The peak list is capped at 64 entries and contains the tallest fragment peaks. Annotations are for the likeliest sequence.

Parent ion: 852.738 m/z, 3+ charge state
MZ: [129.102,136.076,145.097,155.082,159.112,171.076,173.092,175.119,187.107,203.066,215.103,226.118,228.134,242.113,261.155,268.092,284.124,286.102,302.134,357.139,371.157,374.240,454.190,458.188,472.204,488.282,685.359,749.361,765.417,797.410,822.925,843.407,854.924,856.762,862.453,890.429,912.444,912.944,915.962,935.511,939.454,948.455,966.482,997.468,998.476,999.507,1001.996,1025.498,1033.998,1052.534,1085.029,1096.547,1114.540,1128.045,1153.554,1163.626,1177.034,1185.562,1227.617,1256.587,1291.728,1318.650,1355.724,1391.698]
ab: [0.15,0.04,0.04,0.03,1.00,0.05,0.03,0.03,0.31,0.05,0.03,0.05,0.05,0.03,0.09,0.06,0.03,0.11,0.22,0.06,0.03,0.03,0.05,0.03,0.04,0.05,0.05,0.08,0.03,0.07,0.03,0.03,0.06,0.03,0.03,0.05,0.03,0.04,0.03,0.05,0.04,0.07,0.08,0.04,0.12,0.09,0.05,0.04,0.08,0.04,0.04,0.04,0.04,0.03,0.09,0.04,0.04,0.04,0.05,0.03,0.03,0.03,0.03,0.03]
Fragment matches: 261.155 y2, 374.240 y3, 488.282 y4, 749.361 y6, 862.453 y7, 999.507 y8, 1114.540 y9, 1227.617 y10, 1355.724 y11, 797.410 y13^2, 854.924 y14^2, 912.444 y15^2, 998.476 y17^2, 1033.998 y18^2, 1128.045 y20^2, 1185.562 y21^2, 187.107 b2, 302.134 b3, 129.102 y1-H2O, 685.359 y6-CH4SO, 935.511 y8-CH4SO, 765.417 y13-CH4SO^2, 822.925 y14-CH4SO^2, 939.454 y16-NH3^2, 966.482 y17-CH4SO^2, 1001.996 y18-CH4SO^2, 1025.498 y18-NH3^2, 1153.554 y21-CH4SO^2, 1177.034 y21-NH3^2, 284.124 b3-H2O, 371.157 b4-H2O, 472.204 b5-H2O, 159.112 a2, 145.097 int TA-CO, 155.082 int TA-H2O, 173.092 int TA, 203.066 int DS, 215.103 int VD, 228.134 int IN, 912.944 y15^2 isotope
Candidate sequences:
#1 SVDSTATADDTHKLDHINM[+15.9949]NLNK | 0.99
Elemental formula: C104H170N32O41S
Theoretical neutral mass: 2555.1922 Da
Intensity explained: 77%
Protein: Erbin (ERBIN, Q96RT1)
Residues: 747-769
Protein's organism: Homo sapiens
Observed mass: 2555.192 Da

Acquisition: The sample derives from Homo sapiens. Experimental condition: clinical group: histologically normal; time: fetal; material: heart; extract: basic reversed-phase peptide fractionation; method: basic reversed-phase fractionation, LTQ Orbitrap Elite; fraction: 25. The sample was digested using trypsin. Fragmentation was done with HCD.